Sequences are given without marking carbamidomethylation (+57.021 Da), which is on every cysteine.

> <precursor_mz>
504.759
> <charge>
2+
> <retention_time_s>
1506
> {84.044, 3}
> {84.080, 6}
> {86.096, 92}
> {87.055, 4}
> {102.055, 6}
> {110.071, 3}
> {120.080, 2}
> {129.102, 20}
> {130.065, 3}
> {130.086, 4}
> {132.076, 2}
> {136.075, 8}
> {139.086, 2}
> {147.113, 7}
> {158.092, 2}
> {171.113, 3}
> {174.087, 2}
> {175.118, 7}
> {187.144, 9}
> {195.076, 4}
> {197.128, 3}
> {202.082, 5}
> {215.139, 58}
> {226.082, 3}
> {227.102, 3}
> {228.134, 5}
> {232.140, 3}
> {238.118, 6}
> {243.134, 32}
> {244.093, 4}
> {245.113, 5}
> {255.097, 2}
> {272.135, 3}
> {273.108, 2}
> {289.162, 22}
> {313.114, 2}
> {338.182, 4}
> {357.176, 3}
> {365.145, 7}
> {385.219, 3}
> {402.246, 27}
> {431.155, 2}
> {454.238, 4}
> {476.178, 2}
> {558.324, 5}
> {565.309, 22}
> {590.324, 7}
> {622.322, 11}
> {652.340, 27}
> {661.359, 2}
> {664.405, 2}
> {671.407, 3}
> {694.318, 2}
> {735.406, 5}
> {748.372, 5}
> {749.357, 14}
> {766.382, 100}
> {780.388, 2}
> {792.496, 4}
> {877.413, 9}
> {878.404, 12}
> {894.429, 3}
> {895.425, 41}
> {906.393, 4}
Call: IENSYIGGR
Probability: 0.99
Bond coverage: 8 of 8 | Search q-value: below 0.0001 | Observed mass: 1007.503 Da
Matched peaks: 84.044 [imm. E-H2O] | 86.096 [imm. L/I] | 87.055 [imm. N] | 102.055 [imm. E] | 136.075 [imm. Y] | 158.092 [y1-NH3] | 171.113 [int IG] | 174.087 [int NS-CO] | 175.118 [y1] | 202.082 [int NS] | 215.139 [a2] | 226.082 [int EN-H2O] | 228.134 [int IGG] | 232.140 [y2] | 243.134 [b2] | 244.093 [int EN] | 272.135 [y3-NH3] | 289.162 [y3] | 357.176 [b3] | 365.145 [int NSY] | 385.219 [y4-NH3] | 402.246 [y4] | 565.309 [y5] | 652.340 [y6] | 748.372 [y7-H2O] | 749.357 [y7-NH3] | 766.382 [y7] | 877.413 [y8-H2O] | 878.404 [y8-NH3] | 895.425 [y8]

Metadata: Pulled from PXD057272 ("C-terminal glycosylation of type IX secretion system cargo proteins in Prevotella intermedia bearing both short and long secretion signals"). Taxonomy: Prevotella intermedia ATCC 25611 = DSM 20706. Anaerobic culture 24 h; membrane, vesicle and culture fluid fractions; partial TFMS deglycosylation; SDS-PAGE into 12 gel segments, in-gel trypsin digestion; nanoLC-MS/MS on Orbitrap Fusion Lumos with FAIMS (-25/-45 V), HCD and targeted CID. enzyme=trypsin. Recorded on Orbitrap Fusion Lumos.